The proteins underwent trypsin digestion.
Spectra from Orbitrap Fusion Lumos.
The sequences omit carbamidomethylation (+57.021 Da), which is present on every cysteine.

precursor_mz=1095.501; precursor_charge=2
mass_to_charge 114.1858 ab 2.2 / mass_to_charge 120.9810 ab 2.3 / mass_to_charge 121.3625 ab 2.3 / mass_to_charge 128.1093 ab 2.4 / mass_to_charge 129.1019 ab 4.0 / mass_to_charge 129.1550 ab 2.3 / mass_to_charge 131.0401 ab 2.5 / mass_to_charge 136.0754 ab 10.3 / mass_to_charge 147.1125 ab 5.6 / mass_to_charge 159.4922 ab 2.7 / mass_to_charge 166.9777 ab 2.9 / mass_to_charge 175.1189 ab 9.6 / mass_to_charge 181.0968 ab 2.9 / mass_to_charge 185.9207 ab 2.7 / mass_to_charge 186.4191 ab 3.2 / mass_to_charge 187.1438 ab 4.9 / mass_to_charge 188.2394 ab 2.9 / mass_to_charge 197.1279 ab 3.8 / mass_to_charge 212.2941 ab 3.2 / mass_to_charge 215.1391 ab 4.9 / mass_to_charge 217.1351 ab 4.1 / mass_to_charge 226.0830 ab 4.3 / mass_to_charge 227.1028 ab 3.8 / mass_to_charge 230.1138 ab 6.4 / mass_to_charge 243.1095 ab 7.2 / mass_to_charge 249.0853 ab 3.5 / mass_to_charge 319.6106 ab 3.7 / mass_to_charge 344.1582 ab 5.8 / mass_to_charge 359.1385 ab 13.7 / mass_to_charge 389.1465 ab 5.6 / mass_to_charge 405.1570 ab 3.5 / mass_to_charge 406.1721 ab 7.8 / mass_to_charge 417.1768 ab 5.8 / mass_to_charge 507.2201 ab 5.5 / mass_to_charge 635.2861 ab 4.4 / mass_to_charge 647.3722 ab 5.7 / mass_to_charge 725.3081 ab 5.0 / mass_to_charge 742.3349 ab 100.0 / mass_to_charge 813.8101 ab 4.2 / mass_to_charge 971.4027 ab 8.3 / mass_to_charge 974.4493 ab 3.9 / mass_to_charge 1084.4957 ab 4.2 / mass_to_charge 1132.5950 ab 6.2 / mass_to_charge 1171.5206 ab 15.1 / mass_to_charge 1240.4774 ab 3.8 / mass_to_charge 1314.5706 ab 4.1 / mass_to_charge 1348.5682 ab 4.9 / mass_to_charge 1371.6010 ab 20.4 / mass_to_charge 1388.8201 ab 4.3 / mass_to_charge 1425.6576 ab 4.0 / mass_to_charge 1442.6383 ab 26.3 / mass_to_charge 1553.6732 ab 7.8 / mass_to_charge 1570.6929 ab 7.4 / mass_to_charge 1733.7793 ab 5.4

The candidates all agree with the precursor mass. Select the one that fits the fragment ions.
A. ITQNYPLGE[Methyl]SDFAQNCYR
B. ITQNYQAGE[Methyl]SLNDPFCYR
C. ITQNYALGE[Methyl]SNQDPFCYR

B fits best.

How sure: 90%
Matched peaks:
y1	175.12
y5	742.33
y7	971.40
y8	1084.50
y9	1171.52
y10	1314.57
y11	1371.60
y12	1442.64
y13	1570.69
b2	215.14
y5-17	725.31
y13-17	1553.67
b2-18	197.13
a2	187.14
int(TQ)	230.11
int(QN)	243.11
int(TQN)	344.16
int(PFC)	405.16
int(QNY)	406.17
int(TQNY)	507.22
imm Y	136.08